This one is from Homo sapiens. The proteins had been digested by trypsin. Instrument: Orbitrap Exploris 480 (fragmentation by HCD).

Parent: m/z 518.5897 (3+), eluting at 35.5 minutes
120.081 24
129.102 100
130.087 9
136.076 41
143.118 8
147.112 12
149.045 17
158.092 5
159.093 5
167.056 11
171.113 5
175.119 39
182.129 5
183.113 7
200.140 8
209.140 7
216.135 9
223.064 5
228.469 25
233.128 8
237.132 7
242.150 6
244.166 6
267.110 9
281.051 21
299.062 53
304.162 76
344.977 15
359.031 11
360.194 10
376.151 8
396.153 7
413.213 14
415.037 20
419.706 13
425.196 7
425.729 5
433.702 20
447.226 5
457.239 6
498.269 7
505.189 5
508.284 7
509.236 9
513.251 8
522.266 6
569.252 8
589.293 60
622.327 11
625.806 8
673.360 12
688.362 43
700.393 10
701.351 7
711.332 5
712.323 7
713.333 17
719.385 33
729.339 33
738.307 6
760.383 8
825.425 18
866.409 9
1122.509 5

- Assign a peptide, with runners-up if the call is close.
  KGEEDGLHVGLDER
Probability: 99%

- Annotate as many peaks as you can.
  158.092 y1-NH3
175.119 y1
304.162 y2
413.213 y7^2
425.196 b8-NH3^2
433.702 b8^2
498.269 y9^2
589.293 y5
625.806 b12^2
688.362 y6
701.351 a7
711.332 b7-H2O
712.323 b7-NH3
713.333 y13^2
729.339 b7
825.425 y7
866.409 b8
Further peaks fit a co-eluting peptide: HEELLSKPNGIYR (3+, m/z 519.28): b2 267.110, b3 396.153, y4 508.284, b4 509.236, y5 622.327, y6 719.385